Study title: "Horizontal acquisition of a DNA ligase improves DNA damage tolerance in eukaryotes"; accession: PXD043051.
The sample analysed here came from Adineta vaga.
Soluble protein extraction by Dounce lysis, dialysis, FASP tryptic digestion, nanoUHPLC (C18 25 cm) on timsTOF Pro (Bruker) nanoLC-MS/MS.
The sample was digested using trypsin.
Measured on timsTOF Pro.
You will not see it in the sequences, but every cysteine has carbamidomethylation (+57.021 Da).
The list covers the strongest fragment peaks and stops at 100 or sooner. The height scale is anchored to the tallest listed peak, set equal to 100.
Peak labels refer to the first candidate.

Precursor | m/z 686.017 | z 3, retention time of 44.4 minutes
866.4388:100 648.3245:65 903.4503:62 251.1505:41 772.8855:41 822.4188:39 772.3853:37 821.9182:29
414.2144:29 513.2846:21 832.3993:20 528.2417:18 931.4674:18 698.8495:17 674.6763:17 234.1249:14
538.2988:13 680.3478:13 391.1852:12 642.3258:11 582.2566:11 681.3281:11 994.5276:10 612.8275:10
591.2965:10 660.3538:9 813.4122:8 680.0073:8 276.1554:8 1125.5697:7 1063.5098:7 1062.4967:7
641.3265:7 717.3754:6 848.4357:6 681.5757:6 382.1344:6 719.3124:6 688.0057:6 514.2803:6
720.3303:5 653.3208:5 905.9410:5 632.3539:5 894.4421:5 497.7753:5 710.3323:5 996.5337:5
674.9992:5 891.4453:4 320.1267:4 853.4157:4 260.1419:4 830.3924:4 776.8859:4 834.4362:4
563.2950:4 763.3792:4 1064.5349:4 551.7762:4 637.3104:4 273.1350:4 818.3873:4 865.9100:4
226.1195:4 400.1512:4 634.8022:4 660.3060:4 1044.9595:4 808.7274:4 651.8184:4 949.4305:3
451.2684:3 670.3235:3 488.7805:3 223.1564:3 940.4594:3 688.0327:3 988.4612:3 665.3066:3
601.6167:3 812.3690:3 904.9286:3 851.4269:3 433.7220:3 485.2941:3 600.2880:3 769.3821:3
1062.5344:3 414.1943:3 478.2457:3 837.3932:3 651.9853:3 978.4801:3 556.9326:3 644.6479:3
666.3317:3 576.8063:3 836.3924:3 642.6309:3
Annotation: 276.1554: y(2); 391.1852: y(3); 528.2417: y(4); 641.3265: y(5); 769.3821: y(6); 866.4388: y(7); 433.7220: y(7)++; 994.5276: y(8); 497.7753: y(8)++; 1125.5697: y(9); 563.2950: y(9)++; 612.8275: y(10)++; 698.8495: y(12)++; 772.3853: y(13)++; 821.9182: y(14)++; 903.4503: y(15)++; 648.3245: y(16)+++; 251.1505: b(2); 414.2144: b(3); 513.2846: b(4); 660.3538: b(5); 717.3754: b(6); 832.3993: b(7); 931.4674: b(8); 1062.4967: b(9); 848.4357: y(7)-H2O; 763.3792: y(13)-H2O++; 813.4122: y(14)-NH3++; 894.4421: y(15)-H2O++; 223.1564: a(2); 632.3539: a(5); 680.0073: precursor-H2O+++; 680.3478: precursor-NH3+++; 226.1195: int PQ; 260.1419: int MK; 320.1267: int FGD; 382.1344: int HDE; 720.3303: int PQLHDE; 772.8855: y(13)++ 13C; 822.4188: y(14)++ 13C
First choice: LHYVFGDVMKPQLHDEK - high, 99%
Modifications: none | Chemical formula: C94H142N24O26S | Theoretical neutral mass: 2055.0248 Da | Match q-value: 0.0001 | Observed mass: 2055.029 Da | Residues the ladder does not order: E16-K17